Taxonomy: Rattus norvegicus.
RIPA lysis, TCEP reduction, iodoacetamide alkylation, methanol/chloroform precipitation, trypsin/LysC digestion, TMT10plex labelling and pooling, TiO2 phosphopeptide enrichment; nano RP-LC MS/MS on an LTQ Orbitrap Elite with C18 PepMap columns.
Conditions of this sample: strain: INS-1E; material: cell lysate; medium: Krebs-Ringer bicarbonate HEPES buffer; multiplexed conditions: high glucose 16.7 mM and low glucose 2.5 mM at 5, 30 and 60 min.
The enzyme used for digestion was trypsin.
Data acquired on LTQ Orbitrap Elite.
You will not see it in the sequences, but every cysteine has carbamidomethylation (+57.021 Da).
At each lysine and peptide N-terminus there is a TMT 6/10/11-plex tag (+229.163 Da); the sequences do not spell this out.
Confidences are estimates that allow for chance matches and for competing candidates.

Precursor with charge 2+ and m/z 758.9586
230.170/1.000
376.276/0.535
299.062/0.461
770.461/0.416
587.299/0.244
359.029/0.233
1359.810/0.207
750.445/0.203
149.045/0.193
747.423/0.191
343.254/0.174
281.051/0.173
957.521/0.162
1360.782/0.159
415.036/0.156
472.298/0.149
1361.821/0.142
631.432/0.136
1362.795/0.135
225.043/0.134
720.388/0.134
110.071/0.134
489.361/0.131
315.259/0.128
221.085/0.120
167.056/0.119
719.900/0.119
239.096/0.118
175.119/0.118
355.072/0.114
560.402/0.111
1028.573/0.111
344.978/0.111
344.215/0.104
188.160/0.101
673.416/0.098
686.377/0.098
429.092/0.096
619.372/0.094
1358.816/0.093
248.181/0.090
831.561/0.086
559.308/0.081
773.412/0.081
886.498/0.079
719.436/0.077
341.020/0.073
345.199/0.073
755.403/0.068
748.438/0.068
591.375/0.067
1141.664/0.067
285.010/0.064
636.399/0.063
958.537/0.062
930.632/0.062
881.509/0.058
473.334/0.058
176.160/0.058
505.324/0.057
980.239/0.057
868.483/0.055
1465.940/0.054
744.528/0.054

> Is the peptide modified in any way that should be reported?
None.

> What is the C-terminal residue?
K (lysine).

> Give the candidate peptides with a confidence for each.
NNEVSLAALK, 99%

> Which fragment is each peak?
* 344.215 = b1
* 376.276 = y1
* 489.361 = y2
* 559.308 = a3
* 560.402 = y3
* 587.299 = b3
* 631.432 = y4
* 686.377 = b4
* 744.528 = y5
* 750.445 = p-17^2+
* 755.403 = b5-18
* 773.412 = b5
* 831.561 = y6
* 868.483 = b6-18
* 886.498 = b6
* 930.632 = y7
* 957.521 = b7
* 1028.573 = b8
* 1141.664 = b9

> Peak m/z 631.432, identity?
m/z 631.432 corresponds to y4, i.e. the last 4 residues (AALK), charge 1+.

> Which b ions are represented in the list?
b1, b3, b4, b5, b6, b7, b8 and b9.

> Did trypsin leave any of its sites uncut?
No missed cleavages.

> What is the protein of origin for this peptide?
Protein MON2 homolog (Mon2, D3ZCG3), residues 1156 to 1165; the same sequence is also encoded elsewhere (other genes: 1).